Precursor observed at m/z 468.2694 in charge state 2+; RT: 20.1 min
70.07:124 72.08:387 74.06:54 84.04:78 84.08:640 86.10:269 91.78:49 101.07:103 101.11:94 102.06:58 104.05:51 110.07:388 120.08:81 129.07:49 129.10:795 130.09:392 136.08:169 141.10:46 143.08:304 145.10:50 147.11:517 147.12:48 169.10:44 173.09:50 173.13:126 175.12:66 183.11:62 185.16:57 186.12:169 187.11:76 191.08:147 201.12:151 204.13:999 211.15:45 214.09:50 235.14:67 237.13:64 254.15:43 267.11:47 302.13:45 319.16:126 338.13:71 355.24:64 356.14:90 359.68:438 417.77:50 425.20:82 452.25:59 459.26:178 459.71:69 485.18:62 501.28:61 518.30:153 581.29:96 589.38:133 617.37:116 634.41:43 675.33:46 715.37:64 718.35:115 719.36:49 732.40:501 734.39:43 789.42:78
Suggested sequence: RVVYVDGK
ID confidence: 0.99
Competing matches: none found
Chemical formula: C42H70N12O12; Backbone bonds with an ion: 5 of 7; Precursor neutral mass: 934.524 Da; Order not shown by the fragments: R1-V3
Peak identities:
147.11 → y1+
204.13 → y2+
319.16 → y3+
581.29 → y5+
355.24 → b3+
518.30 → b4+
617.37 → b5+
732.40 → b6+
789.42 → b7+
129.10 → y1-H2O+
130.09 → y1-NH3+
186.12 → y2-H2O+
187.11 → y2-NH3+
302.13 → y3-NH3+
501.28 → b4-NH3+
715.37 → b6-NH3+
589.38 → a5+
459.26 → precursor-H2O++
72.08 → immonium V
84.08 → immonium K-NH3
101.11 → immonium K
136.08 → immonium Y
Looks chimeric with: SMHEFSAK, 2+, precursor 468.72. Ions: b3+ 356.14, y4+ 452.25, b4+ 485.18, y6+ 718.35

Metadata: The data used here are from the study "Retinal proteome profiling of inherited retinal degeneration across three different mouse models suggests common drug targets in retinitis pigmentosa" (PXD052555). Sample species: Mus musculus. Recorded for this sample: material: retina; genotype: wild type; health: healthy; time: postnatal day 38; setting: dark rearing to postnatal day 28, then cyclic light rearing for 9 days; sex: female. The digest was prepared with trypsin. Measured on Q Exactive (HCD).